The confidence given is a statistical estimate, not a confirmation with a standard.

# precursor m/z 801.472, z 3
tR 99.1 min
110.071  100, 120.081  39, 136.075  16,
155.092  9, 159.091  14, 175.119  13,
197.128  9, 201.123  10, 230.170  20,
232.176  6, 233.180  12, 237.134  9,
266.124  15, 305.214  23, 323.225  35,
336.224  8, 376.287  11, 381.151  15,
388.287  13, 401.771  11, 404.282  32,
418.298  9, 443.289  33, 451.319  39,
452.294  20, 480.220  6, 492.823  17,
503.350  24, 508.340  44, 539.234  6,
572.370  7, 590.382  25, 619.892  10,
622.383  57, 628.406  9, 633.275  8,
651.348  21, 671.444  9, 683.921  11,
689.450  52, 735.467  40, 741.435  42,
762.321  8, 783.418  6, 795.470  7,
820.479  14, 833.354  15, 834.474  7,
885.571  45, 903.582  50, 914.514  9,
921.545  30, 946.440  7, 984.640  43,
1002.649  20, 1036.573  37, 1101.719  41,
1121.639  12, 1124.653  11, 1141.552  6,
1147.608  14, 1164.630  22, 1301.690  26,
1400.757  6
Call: (tmtpro)-VVSVLTVVHQDWLNGK(tmtpro) 0.99
Modified residues: a TMTpro tag on the N-terminus and a TMTpro tag on K16 | Formula: C98[13C]14H182N24[15N]4O29 | Monoisotopic mass: 2401.3979 Da | Explained intensity: 72% | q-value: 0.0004 | Protein match: Immunoglobulin heavy constant gamma 2 (IGHG2, P01859) | Precursor neutral mass: 2401.394 Da
Assignments:
451.319 → y1
508.340 → y2
622.383 → y3
735.467 → y4
921.545 → y5
1036.573 → y6
1164.630 → y7
1301.690 → y8
651.348 → y8 2+
1400.757 → y9
404.282 → b1
503.350 → b2
590.382 → b3
689.450 → b4
903.582 → b6
1002.649 → b7
1101.719 → b8
619.892 → b9 2+
683.921 → b10 2+
741.435 → b11 2+
834.474 → b12 2+
1147.608 → y7-NH3
572.370 → b3-H2O
671.444 → b4-H2O
885.571 → b6-H2O
984.640 → b7-H2O
376.287 → a1
795.470 → precursor-H2O 3+
201.123 → internal TV
237.134 → internal VH
266.124 → internal HQ
381.151 → internal HQD
480.220 → internal VHQD
110.071 → imm H
159.091 → imm W
305.214 → whole tag

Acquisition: organism=Homo sapiens. Digestion was done with trypsin. Instrument: Orbitrap Exploris 480, HCD.